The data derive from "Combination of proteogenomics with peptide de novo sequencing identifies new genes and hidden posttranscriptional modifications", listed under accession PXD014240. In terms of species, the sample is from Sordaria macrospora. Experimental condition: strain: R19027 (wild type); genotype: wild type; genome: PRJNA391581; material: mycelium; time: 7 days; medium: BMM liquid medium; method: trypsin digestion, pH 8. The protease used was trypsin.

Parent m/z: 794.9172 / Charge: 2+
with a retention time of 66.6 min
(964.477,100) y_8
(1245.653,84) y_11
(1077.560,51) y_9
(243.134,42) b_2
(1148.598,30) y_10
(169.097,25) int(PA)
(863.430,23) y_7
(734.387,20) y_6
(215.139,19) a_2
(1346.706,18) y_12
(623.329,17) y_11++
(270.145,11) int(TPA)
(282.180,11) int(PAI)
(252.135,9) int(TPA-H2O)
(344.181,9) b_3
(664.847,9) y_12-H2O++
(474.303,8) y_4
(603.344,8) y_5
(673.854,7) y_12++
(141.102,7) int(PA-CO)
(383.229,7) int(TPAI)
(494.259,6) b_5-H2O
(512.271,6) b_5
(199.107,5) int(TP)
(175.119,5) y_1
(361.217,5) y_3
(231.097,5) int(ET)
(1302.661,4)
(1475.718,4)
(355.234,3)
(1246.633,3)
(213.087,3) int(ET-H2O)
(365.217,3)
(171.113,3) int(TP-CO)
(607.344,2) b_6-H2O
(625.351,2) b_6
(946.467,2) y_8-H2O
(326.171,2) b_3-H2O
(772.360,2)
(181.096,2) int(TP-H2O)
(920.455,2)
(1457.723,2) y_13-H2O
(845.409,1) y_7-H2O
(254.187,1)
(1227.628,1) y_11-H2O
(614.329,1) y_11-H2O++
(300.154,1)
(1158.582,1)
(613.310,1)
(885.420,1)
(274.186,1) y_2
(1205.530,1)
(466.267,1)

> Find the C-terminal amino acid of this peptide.
Arginine, written R.

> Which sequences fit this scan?
1. IETPAITEMELSVR [0.99]

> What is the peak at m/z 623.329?
The ion y_11++ gives the peak at m/z 623.329; it corresponds to the last 11 residues (PAITEMELSVR), charge 2+.

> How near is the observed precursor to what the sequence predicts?
Using the theoretical m/z of 794.9162, one obtains an error of +1.3 ppm.

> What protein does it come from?
Xylose isomerase-like TIM barrel domain-containing protein (SMACR_01517, A0A8S8ZCJ0), residues 181 to 194.

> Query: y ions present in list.
y1, y2, y3, y4, y5, y6, y7, y8, y9, y10, y11 and y12.